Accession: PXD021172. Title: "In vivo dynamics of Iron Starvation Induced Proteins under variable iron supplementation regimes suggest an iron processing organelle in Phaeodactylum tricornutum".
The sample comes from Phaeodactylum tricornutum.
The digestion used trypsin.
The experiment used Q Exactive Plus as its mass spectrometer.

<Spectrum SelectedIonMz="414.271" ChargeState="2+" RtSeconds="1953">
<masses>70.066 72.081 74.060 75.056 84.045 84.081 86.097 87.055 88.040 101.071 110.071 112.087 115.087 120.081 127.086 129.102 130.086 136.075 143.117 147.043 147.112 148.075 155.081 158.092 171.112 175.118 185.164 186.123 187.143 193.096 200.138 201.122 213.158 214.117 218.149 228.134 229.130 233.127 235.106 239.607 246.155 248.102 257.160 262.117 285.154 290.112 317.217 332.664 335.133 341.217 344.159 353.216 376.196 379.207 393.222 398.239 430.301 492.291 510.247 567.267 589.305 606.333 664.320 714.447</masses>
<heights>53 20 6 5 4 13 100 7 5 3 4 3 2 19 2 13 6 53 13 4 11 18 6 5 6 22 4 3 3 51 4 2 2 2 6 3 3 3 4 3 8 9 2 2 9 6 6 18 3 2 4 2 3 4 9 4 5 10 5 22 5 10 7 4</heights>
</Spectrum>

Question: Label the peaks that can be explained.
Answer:
147.112,y(1)
218.149,y(2)
317.217,y(3)
430.301,y(4)
714.447,y(7)
171.112,b(2)
285.154,b(3)
398.239,b(4)
129.102,y(1)-H2O
130.086,y(1)-NH3
200.138,y(2)-H2O
201.122,y(2)-NH3
143.117,a(2)
257.160,a(3)
341.217,NIL internal
72.081,imm. V
84.081,imm. K-NH3
86.097,imm. L/I
87.055,imm. N

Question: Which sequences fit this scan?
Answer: LGNILVAK, near certain
Further peaks fit a co-eluting peptide: YPGMGFR, 2+, precursor 414.20. Ions: y(1) 175.118, y(3) 379.207, y(4) 510.247, y(5) 567.267, y(6) 664.320